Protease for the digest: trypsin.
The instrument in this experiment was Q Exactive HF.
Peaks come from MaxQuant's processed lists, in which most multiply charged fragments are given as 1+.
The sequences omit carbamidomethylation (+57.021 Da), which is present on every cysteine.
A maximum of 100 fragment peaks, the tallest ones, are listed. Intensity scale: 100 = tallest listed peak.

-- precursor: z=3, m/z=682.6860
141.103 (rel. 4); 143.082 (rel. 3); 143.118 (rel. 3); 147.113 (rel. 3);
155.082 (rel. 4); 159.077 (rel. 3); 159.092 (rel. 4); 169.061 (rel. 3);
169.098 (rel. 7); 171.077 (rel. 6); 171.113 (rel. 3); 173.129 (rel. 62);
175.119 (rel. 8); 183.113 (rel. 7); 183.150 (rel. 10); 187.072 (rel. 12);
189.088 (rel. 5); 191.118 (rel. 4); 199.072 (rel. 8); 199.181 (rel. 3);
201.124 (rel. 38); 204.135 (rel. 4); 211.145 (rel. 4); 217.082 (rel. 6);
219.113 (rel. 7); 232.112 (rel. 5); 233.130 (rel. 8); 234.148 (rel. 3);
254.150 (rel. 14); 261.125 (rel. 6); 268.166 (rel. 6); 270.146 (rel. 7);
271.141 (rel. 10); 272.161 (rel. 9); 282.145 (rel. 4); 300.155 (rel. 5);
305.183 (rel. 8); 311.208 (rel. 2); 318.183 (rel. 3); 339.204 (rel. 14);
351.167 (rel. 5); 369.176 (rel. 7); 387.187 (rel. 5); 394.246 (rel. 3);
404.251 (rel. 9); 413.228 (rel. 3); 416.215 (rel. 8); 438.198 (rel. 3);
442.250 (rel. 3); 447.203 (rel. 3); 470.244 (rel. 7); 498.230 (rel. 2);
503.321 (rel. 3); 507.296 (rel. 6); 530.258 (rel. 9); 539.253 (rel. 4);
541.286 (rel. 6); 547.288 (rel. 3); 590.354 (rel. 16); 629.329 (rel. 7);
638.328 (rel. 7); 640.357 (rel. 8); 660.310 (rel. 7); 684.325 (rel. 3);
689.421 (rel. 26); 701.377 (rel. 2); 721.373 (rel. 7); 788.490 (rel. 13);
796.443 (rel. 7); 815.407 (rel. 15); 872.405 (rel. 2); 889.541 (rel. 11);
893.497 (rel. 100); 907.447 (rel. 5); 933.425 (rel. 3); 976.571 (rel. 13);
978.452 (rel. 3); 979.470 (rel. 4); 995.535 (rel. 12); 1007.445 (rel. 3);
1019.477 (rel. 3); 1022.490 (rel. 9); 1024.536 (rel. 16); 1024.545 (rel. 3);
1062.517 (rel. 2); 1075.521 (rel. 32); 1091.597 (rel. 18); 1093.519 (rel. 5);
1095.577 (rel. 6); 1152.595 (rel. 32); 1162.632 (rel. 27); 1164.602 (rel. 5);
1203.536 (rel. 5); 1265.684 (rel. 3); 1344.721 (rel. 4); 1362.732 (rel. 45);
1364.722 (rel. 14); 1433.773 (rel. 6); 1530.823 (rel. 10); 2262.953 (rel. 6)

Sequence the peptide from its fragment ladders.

Given a precursor m/z of 682.6860 and a charge of 3+, the neutral mass equals 2045.036 Da.

y ions, from the C-terminus, starting at water plus a proton (19.018):
y1 175.119: +156.101 = R
y3 413.228: +238.109 = a gap (could be H + T, in either order)
y4 541.286: +128.058 = Q
y5 640.357: +99.071 = V
y(n) 796.443: +156.086 = a gap (could be R, or G + V, in either order)
y(n) 893.497: +97.054 = P
y(n) 1024.536: +131.039 = M
y(n) 1095.577: +71.041 = A
y(n) 1152.595: +57.018 = G
y(n) 1265.684: +113.089 = L/I
y(n) 1362.732: +97.048 = P
y(n) 1433.773: +71.041 = A
y(n) 1530.823: +97.050 = P
Intact peptide (MH+) less the final y ion: 515.22 = residues not identified by this step

We read the b series from the N-terminus, starting from a proton (1.007):
b(n) 187.072: +186.065 = a gap (could be W, or A + D, or E + G, in either order)
b(n) 300.155: +113.083 = L/I
b(n) 387.187: +87.032 = S
b(n) 684.325: +297.138 = residues not identified by this step

Across the two ladders, b 387.187 to the complement of y 1530.823: 129.04 = E

So far the sequence reads [186.065 Da]LSEPAPLGAMP[156.086 Da]VQ[238.109 Da]R, with masses in place of the unread parts. Read L as L or I.

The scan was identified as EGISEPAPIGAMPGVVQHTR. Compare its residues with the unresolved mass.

The gap of 186.065 is EG, calculated 186.064.
The gap of 156.086 is GV, calculated 156.090.
The gap of 238.109 is HT, calculated 238.107.
Calculated mass 2045.036 Da; observed 2045.036 Da.

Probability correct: 99%
What each peak is: a2 = 159.077, b2-H2O = 169.061, y1 = 175.119, b2 = 187.072, PGV internal = 254.150, PIG internal = 268.166, a3 = 272.161, b3-H2O = 282.145, b3 = 300.155, APIG internal = 339.204, b4-H2O = 369.176, b4 = 387.187, y3 = 413.228, PIGAM internal = 470.244, PAPIGA internal = 507.296, y4 = 541.286, y5 = 640.357, b7 = 684.325, y7 = 796.443, y8 = 893.497, y9 = 1024.536, y10 = 1095.577, y11 = 1152.595, y12 = 1265.684, y13-H2O = 1344.721, y13 = 1362.732, y14 = 1433.773, y15 = 1530.823